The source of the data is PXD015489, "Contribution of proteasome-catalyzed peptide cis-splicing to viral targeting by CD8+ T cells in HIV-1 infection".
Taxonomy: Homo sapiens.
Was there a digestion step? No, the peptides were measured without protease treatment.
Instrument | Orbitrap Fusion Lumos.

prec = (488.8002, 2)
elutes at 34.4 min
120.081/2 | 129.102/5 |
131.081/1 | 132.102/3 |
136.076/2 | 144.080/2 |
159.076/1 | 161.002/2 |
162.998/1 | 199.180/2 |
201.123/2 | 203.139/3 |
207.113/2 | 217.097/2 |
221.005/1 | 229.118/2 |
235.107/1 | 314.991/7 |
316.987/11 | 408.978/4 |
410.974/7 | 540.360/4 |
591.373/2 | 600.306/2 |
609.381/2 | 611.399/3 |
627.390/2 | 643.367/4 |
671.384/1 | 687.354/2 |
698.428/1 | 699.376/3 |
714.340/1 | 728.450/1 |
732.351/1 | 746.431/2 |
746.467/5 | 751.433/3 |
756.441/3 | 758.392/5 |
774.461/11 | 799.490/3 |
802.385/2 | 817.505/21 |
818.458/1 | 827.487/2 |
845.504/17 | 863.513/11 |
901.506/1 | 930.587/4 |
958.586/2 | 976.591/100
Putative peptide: VGRVKSFAL
Match probability: 0.99
Molecular formula: C45H77N13O11 | Theoretical neutral mass: 975.5866 Da | Mass error: -0.7 ppm | Cleavages seen: 4 of 8 | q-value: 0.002 | Precursor neutral mass: 975.586 Da | Residues whose order the peaks leave open: V1-K5
Peak assignments: {"immonium F": 120.081, "a2+": 129.102, "y1+": 132.102, "y2+": 203.139, "b5+": 540.360, "b6-H2O+": 609.381, "b6+": 627.390, "a7+": 746.467, "b7+": 774.461, "a8+": 817.505, "b8-H2O+": 827.487, "b8+": 845.504, "precursor+": 976.591}